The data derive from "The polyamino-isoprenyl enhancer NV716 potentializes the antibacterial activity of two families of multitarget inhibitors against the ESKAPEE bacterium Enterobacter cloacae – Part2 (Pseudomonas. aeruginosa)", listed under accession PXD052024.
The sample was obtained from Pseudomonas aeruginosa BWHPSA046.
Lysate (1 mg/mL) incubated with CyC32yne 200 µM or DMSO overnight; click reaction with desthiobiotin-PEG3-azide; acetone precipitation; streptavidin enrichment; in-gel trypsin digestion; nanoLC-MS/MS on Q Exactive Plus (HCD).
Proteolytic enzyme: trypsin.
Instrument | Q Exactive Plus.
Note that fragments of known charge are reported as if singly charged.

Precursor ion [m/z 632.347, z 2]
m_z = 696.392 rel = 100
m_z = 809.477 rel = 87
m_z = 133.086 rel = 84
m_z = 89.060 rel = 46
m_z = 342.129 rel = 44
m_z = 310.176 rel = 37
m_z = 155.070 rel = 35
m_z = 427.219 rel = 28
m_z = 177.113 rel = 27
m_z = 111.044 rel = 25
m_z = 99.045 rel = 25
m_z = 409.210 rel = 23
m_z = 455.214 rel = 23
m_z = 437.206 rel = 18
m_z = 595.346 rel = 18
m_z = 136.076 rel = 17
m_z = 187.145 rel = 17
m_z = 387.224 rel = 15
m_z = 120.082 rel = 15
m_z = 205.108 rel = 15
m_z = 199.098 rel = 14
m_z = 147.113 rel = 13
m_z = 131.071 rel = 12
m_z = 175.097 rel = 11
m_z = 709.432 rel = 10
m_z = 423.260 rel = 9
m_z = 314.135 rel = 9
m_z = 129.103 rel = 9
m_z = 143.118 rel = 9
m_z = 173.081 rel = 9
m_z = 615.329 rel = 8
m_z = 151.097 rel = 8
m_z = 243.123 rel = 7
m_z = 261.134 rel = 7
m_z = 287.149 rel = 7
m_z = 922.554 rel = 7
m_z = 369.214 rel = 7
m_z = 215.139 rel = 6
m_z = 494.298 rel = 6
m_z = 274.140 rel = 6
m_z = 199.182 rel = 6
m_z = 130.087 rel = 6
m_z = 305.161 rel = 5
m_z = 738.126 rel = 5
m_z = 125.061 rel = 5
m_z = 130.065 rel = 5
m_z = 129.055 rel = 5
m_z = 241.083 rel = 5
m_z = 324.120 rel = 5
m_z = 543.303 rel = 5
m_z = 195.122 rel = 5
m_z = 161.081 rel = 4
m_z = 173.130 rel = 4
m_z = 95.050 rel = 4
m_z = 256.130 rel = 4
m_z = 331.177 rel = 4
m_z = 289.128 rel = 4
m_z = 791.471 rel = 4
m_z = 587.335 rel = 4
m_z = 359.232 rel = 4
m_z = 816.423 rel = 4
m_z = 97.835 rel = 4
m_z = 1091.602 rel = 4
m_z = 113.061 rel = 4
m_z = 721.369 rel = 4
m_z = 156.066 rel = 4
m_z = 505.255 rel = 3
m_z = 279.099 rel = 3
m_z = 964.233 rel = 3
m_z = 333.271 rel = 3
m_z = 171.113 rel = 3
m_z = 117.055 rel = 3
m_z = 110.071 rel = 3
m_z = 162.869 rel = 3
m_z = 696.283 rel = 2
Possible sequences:
#1 (-17.03)-QETLLTTAIYK, secure, 99%
Theoretical neutral mass: 1262.6758 Da
Intensity explained: 49%
Backbone bonds with an ion: 9 of 10
Protein's organism: Pseudomonas aeruginosa
Precursor neutral mass: 1262.679 Da
Peak assignments:
- y1, 147.11
- y2, 310.18
- y3, 423.26
- y4, 494.30
- y5, 595.35
- y6, 696.39
- y7, 809.48
- y8, 922.55
- b2, 241.08
- b3, 342.13
- b4, 455.21
- y1-H2O, 129.10
- y1-NH3, 130.09
- y7-H2O, 791.47
- b3-H2O, 324.12
- b4-H2O, 437.21
- a3, 314.14
- a4, 427.22
- internal TL-CO, 187.15
- internal TL, 215.14
- internal TTA-H2O, 256.13
- internal TTA, 274.14
- internal LTTA, 387.22
- Imm-Y, 136.08